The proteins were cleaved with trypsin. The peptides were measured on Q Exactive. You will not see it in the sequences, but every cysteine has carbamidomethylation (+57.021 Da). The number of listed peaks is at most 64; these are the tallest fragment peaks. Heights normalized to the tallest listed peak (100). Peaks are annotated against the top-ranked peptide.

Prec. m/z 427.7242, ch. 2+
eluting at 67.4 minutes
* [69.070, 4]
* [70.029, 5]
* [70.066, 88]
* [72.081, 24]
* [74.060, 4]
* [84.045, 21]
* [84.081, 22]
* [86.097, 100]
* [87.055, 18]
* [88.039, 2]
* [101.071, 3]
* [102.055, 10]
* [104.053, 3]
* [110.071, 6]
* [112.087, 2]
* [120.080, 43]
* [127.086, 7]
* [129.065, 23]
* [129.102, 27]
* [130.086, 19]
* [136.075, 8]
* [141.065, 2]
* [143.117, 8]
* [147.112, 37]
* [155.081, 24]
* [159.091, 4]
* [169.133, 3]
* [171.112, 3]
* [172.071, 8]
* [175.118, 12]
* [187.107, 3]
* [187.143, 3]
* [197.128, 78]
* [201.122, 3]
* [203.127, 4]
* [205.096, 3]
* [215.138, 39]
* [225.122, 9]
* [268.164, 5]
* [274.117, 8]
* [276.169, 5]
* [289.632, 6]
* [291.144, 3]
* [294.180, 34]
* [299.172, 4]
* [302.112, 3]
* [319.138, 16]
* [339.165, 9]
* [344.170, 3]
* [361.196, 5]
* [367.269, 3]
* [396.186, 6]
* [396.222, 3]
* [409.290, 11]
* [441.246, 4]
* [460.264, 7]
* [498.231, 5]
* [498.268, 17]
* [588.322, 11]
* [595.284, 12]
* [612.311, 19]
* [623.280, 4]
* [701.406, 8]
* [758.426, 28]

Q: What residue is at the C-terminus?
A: K (lysine).

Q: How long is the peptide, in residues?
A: 7 residues in total.

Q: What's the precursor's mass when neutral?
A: A neutral mass of 853.434 Da follows from (m/z − 1.00728) × 2.

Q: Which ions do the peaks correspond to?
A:
  84.045 imm E-H2O
  84.081 imm K-NH3
  86.097 imm L/I
  87.055 imm N
  102.055 a1
  120.080 imm F
  129.102 y1-H2O
  130.086 y1-NH3
  147.112 y1
  215.138 a2
  225.122 b2-H2O
  276.169 y2-H2O
  294.180 y2
  319.138 NGF internal
  339.165 b3-H2O
  396.186 b4-H2O
  441.246 y3
  498.268 y4
  595.284 y5-NH3
  612.311 y5

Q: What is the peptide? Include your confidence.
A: EINGFFK
Confidence in the match: high
Alternatives: none

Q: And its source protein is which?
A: UDP-N-acetylhexosamine pyrophosphorylase (UAP1, A0A671W0J6), residues 46 to 52.

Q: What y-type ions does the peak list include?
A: y1, y2, y3, y4 and y5.

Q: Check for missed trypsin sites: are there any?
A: There are none.

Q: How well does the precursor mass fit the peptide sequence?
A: The calculated m/z is 427.7240, so the error is +0.5 ppm.